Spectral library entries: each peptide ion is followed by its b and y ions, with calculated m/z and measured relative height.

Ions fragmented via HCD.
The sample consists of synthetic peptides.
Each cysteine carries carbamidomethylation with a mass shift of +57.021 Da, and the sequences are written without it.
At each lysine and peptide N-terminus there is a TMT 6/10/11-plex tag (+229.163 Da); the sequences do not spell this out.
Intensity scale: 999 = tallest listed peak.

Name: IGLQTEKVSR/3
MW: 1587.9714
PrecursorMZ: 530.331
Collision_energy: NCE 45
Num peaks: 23
175.119 809 y1
262.151 200 y2
343.254 400 b1
359.742 160 y4(2+)
361.219 130 y3
400.276 999 b2
424.264 30 y5(2+)
474.787 40 y6(2+)
513.360 809 b3
538.817 60 y7(2+)
595.359 60 y8(2+)
614.887 260 b7(2+)
623.869 310 y9(2+)
641.418 380 b4
664.421 30 b8(2+)
707.937 130 b9(2+)
742.466 140 b5
847.520 70 y5
871.509 240 b6
948.568 190 y6
1076.626 150 y7
1189.710 40 y8
1246.732 200 y9

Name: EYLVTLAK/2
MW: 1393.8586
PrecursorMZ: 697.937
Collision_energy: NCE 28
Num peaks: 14
359.213 659 b1
376.276 749 y1
447.313 609 y2
522.276 460 b2
560.397 440 y3
635.360 819 b3
661.445 999 y4
734.429 869 b4
760.513 629 y5
835.476 260 b5
873.597 260 y6
948.560 190 b6
1019.597 290 b7
1036.660 370 y7

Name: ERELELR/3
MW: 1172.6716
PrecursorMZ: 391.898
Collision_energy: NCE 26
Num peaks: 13
175.119 250 y1
258.161 170 b2(2+)
265.668 20 y4(2+)
288.203 649 y2
322.682 140 b3(2+)
359.213 70 b1
379.224 100 b4(2+)
408.240 120 y6(2+)
417.246 290 y3
443.745 999 b5(2+)
500.287 240 b6(2+)
530.330 170 y4
659.372 100 y5

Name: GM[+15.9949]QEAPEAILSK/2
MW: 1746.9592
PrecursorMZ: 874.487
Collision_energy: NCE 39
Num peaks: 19
287.192 333 b1
376.276 698 y1
434.227 107 b2
463.308 999 y2
562.286 86 b3
576.392 817 y3
689.476 247 y4
691.328 279 b4
760.513 290 y5
762.365 236 b5
889.556 64 y6
986.608 870 y7
988.461 54 b7
1057.646 279 y8
1059.498 75 b8
1172.582 54 b9
1186.688 86 y9
1285.666 32 b10
1314.747 43 y10

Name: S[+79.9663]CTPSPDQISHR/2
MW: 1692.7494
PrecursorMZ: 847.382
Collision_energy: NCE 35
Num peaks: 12
175.119 679 y1
312.178 140 y2
397.169 210 b1
399.210 200 y3
512.294 80 y4
640.353 999 y5
852.432 310 y7
939.464 70 y8
1036.517 719 y9
1054.411 120 b7
1137.565 130 y10
1297.595 150 y11

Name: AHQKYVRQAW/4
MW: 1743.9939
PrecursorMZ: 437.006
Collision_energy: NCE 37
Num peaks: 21
205.097 180 y1
219.637 260 b2(2+)
283.666 200 b3(2+)
301.207 949 b1
308.532 220 b4(3+)
362.887 160 b5(3+)
436.586 100 y8(3+)
438.266 999 b2
447.943 320 b7(3+)
462.295 230 b4(2+)
490.630 180 b8(3+)
514.309 70 b9(3+)
543.827 130 b5(2+)
560.294 210 y4
566.325 80 b3
590.345 450 y7(2+)
593.361 120 b6(2+)
654.375 260 y8(2+)
659.362 280 y5
671.411 50 b7(2+)
822.426 450 y6

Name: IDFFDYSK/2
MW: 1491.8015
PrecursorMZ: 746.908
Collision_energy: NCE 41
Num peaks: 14
343.254 260 b1
376.276 270 y1
458.281 999 b2
463.308 280 y2
605.350 230 b3
626.371 500 y3
741.398 160 y4
752.418 110 b4
867.445 569 b5
888.466 120 y5
1030.508 60 b6
1035.535 130 y6
1117.540 30 b7
1150.562 100 y7

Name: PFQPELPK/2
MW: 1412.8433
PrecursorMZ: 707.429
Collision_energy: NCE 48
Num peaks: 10
327.223 60 b1
376.276 390 y1
473.328 999 y2
474.291 350 b2
586.413 80 y3
602.350 330 b3
699.403 20 b4
715.455 20 y4
812.508 50 y5
828.445 90 b5

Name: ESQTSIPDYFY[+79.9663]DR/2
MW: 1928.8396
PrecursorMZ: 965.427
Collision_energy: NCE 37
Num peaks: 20
175.119 999 y1
290.146 80 y2
359.213 569 b1
446.245 280 b2
533.176 90 y3
574.303 390 b3
675.351 280 b4
680.244 100 y4
762.383 879 b5
843.307 989 y5
875.467 450 b6
958.334 60 y6
1055.387 509 y7
1087.547 300 b8
1168.471 50 y8
1250.610 30 b9
1255.503 80 y9
1356.551 50 y10
1571.641 60 y12
1755.735 40 b12

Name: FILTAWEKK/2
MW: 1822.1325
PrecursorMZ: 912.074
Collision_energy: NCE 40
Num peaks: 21
376.276 260 y1
377.239 999 b1
490.323 649 b2
524.831 40 y4(2+)
560.350 40 y5(2+)
603.407 440 b3
610.874 30 y6(2+)
667.416 30 y7(2+)
704.454 360 b4
723.958 40 y8(2+)
724.439 60 b8(2+)
733.534 330 y2
775.492 230 b5
862.576 250 y3
961.571 90 b6
1048.656 300 y4
1090.613 110 b7
1119.693 220 y5
1220.740 260 y6
1333.824 230 y7
1446.908 100 y8

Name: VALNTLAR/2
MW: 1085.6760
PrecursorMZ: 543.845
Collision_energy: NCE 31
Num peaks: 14
175.119 999 y1
246.156 70 y2
329.239 490 b1
359.240 50 y3
400.276 250 b2
460.288 60 y4
513.360 200 b3
574.331 110 y5
627.403 340 b4
687.415 150 y6
728.450 629 b5
758.452 639 y7
841.534 340 b6
912.572 340 b7